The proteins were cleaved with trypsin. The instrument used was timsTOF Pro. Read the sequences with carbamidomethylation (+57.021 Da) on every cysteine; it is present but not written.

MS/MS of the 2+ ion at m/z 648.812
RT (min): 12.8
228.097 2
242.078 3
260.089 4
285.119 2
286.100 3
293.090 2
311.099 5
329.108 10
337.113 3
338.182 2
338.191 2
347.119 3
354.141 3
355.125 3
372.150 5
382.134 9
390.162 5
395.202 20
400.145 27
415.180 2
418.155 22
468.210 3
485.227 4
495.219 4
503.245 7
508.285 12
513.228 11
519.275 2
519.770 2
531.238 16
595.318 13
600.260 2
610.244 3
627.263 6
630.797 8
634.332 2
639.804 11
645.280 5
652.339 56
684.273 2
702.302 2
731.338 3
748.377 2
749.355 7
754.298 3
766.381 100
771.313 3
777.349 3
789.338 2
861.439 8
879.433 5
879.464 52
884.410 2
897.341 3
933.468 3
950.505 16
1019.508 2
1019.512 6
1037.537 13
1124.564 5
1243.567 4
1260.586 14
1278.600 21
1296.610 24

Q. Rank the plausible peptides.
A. DGSSALNGSIGYR
Reliability: confident

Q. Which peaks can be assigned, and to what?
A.
338.182  y2
395.202  y3
508.285  y4
595.318  y5
652.339  y6
766.381  y7
879.464  y8
950.505  y9
1037.537  y10
519.275  y10++
1124.564  y11
260.089  b3
347.119  b4
418.155  b5
531.238  b6
645.280  b7
702.302  b8
789.338  b9
634.332  y6-H2O
748.377  y7-H2O
749.355  y7-NH3
933.468  y9-NH3
242.078  b3-H2O
329.108  b4-H2O
400.145  b5-H2O
513.228  b6-H2O
884.410  b10-H2O
390.162  a5
503.245  a6
639.804  precursor-H2O++
1296.610  precursor

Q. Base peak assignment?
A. Identity of m/z 766.381: y7 - the last 7 residues (NGSIGYR), charge 1+.